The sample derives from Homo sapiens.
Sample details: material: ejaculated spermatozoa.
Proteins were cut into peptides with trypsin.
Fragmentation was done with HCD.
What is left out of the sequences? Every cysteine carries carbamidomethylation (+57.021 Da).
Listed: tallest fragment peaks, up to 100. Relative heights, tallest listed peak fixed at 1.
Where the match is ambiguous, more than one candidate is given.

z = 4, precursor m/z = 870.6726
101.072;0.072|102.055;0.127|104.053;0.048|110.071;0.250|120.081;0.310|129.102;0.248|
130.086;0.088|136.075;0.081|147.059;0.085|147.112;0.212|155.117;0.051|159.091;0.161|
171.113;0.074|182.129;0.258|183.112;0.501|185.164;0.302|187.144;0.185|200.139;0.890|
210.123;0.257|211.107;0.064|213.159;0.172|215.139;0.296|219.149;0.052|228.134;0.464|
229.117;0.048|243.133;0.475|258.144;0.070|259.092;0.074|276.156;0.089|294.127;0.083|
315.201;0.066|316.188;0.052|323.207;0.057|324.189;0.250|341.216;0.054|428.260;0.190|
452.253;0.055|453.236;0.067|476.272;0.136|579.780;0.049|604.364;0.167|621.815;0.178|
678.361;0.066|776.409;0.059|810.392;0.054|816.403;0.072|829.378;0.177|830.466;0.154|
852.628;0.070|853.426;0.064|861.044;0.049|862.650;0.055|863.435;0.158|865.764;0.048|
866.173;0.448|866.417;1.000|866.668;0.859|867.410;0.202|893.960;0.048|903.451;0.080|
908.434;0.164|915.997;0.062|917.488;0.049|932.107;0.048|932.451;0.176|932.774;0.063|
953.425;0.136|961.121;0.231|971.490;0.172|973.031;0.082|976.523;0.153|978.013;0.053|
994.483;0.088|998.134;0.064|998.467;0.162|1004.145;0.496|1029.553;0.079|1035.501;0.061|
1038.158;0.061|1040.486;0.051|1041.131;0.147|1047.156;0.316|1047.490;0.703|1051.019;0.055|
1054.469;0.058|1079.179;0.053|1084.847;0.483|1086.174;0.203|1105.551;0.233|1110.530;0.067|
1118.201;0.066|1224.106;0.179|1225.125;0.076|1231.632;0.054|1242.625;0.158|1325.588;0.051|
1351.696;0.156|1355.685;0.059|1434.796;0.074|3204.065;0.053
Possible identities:
- QVLEESAFEEMERDFQGVLHELSGDKSLEK [firm]
Calculated monoisotopic mass: 3478.6562 Da | Explained intensity: 67% | Backbone bonds with an ion: 18 of 29 | Protein match: Cilia- and flagella-associated protein 58 (CFAP58, Q5T655) | Protein positions: 9-38 | Residues the ladder does not order: Q1-V2, F8-E9, E10-E12, R13-D14, F15-V18, H20-E21, G24-D25, S27-L28
Fragment matches:
866.417: precursor-NH3++++
200.139: a2
866.668: precursor-NH3++++ iso1
1047.490: y27+++ iso1
1004.145: y26+++
1084.847: y28+++
243.133: internal-LE
228.134: b2
866.173: precursor-H2O++++
1047.156: y27+++
120.081: imm(F)
185.164: internal-VL-CO
215.139: internal-LE-CO
210.123: b2-H2O
324.189: b3-NH3
110.071: imm(H)
129.102: y1-H2O
961.121: y25+++
147.112: y1
1224.106: y21++
621.815: y11++
213.159: internal-VL
604.364: y5
908.434: y23+++
863.435: y8
1242.625: y11
976.523: y9
476.272: y4
102.055: imm(E)
276.156: y2
130.086: y1-NH3
1029.553: y18++
259.092: internal-EE
816.403: y21+++
101.072: a1
258.144: y2-H2O
453.236: b4-NH3
1110.530: b19-H2O++
678.361: y12++
211.107: b2-NH3
776.409: y7
1054.469: b18-NH3++
323.207: b3-H2O
452.253: b4-H2O
341.216: b3
932.107: y24+++
104.053: imm(M)
893.960: y16++